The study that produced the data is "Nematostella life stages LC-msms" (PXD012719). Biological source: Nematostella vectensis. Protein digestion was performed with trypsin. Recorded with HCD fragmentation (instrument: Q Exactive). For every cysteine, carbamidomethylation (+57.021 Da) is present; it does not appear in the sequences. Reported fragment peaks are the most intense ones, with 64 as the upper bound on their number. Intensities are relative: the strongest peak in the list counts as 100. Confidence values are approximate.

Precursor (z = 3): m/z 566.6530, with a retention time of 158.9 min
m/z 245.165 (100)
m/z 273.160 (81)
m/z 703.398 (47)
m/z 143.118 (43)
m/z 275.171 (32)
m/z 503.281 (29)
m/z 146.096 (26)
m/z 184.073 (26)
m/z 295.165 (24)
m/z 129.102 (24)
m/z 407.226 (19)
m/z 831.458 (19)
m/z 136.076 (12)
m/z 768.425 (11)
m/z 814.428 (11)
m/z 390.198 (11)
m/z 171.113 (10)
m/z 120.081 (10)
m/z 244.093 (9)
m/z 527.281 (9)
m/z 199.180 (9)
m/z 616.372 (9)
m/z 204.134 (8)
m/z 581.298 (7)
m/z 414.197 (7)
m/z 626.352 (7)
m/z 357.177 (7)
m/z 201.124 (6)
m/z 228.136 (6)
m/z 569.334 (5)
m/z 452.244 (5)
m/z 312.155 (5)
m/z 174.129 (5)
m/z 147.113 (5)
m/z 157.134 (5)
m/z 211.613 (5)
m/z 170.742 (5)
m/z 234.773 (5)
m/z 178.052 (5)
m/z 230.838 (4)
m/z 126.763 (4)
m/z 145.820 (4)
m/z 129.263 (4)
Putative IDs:
* AVQDIVAAVQSILDAGK - 0.99
Molecular formula: C74H128N20O25
Source protein: Uncharacterized protein (NEMVEDRAFT_v1g240580, A7RTJ6)
Position in protein: 160-176
Measured neutral mass: 1696.937 Da
Residues the ladder does not order: A1-V2, Q3-D4
Annotated peaks: 129.102 = y1-H2O, 143.118 = a2, 147.113 = y1, 171.113 = b2, 201.124 = SI internal, 204.134 = y2, 228.136 = VQ internal, 244.093 = QD internal, 275.171 = y3, 357.177 = QDI internal, 390.198 = y4, 407.226 = y8-H2O^2, 414.197 = b4, 503.281 = y5, 527.281 = b5, 616.372 = y6, 626.352 = b6, 703.398 = y7, 768.425 = b8, 814.428 = y8-NH3, 831.458 = y8